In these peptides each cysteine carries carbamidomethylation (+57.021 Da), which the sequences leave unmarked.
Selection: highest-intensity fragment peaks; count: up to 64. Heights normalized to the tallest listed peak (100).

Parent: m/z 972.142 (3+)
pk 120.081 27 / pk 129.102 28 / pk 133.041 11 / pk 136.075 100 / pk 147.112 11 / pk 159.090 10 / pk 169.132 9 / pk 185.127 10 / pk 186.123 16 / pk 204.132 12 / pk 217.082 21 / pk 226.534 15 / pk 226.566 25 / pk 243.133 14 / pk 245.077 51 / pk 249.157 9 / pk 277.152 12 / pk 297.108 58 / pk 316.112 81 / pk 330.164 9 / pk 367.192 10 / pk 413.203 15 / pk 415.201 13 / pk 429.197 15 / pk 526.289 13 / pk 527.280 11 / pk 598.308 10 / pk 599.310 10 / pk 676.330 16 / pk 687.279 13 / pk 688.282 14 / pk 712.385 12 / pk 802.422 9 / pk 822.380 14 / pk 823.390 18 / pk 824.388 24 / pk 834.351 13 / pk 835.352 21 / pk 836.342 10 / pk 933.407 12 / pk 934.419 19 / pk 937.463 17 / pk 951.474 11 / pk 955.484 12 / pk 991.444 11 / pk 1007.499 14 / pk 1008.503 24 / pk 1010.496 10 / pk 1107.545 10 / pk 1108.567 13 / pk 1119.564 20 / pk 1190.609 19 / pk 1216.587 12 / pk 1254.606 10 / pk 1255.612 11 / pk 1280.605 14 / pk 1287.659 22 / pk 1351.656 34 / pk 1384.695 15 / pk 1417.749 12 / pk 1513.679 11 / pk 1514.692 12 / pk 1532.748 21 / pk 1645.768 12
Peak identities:
| m/z | ion |
|---|---|
| 147.112 | y1 |
| 204.132 | y2 |
| 367.192 | y3 |
| 824.388 | y7 |
| 937.463 | y8 |
| 1254.606 | y11 |
| 1351.656 | y12 |
| 676.330 | y12++ |
| 129.102 | y1-H2O |
| 186.123 | y2-H2O |
| 1119.564 | y10-CH4SO |
| 1190.609 | y11-CH4SO |
| 1287.659 | y12-CH4SO |
| 1216.587 | b23-NH3++ |
| 415.201 | PAM[+15.9949]V internal |
| 120.081 | Imm-F |
| 133.041 | Imm-C(cam) |
| 136.075 | Imm-Y |
| 1255.612 | y11 M+1 |
ID: FSLDKVGCLGACALAPAM[+15.9949]VINDEVYGK (90%)
Modifications: oxidation on M18 | Theoretical neutral mass: 2913.4075 Da | Intensity explained: 35% | Cleavages seen: 7 of 26 | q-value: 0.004 | From protein: NADH-quinone oxidoreductase, E subunit (Ferpe_0860, H9UBT1) | Residues: 113-139 | Residues whose order the peaks leave open: F1-A15, A17-V19, N21-V24

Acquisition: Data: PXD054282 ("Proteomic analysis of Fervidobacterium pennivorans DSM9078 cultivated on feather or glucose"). The sample material stems from Fervidobacterium pennivorans DSM 9078. Sample details: strain: DSM 9078; genome: CP003260. Digest: trypsin. Instrument for these spectra: Orbitrap Exploris 480.